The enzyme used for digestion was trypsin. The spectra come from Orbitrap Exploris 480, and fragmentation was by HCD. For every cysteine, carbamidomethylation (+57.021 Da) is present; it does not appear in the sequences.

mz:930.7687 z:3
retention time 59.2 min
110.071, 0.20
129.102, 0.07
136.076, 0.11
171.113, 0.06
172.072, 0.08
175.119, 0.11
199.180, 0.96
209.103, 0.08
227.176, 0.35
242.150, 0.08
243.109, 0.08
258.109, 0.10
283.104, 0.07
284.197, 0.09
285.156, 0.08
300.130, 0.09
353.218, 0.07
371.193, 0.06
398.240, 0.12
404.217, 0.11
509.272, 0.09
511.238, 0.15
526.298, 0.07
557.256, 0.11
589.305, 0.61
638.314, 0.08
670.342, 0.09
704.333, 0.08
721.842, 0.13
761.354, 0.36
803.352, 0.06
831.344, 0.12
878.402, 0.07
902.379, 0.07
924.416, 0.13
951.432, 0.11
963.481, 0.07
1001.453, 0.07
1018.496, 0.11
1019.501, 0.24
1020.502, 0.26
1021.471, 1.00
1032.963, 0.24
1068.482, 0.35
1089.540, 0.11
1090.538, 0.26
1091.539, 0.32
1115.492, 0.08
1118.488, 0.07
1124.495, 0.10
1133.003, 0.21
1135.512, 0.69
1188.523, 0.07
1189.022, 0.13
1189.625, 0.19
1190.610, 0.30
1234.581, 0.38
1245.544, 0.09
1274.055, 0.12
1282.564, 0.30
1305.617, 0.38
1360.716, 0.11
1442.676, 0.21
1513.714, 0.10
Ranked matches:
  LLGNQEAYEQMAHAVNPYGDGQAASR [near certain]
Mods: none; Formula: C118H180N36O41S; Precursor error: +0.5 ppm; Explained intensity: 75%; Bonds covered: 18 of 25; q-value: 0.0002; Neutral mass: 2789.284 Da; Residues whose order the peaks leave open: E9-M11, G21-S25
Fragment assignments: y1 175.119, y6 589.305, y7 704.333, y8 761.354, y9 924.416, y10 1021.471, y10^2 511.238, y11 1135.512, y12 1234.581, y13 1305.617, y14 1442.676, y14^2 721.842, y15 1513.714, y18^2 951.432, y19^2 1032.963, y20^2 1068.482, y21^2 1133.003, y24^2 1282.564, b2 227.176, b3 284.197, b4 398.240, b5 526.298, y11-NH3 1118.488, y17-NH3^2 878.402, y21-NH3^2 1124.495, y22-NH3^2 1188.523, y23-NH3^2 1245.544, y24-NH3^2 1274.055, b5-NH3 509.272, b6-NH3 638.314, b9-NH3 1001.453, a2 199.180, LG internal 171.113, GN internal 172.072, AH internal 209.103, NQ internal 243.109, QE internal 258.109, LGN internal 285.156, GNQ internal 300.130, imm H 110.071, imm Y 136.076, y22-NH3^2 13C 1189.022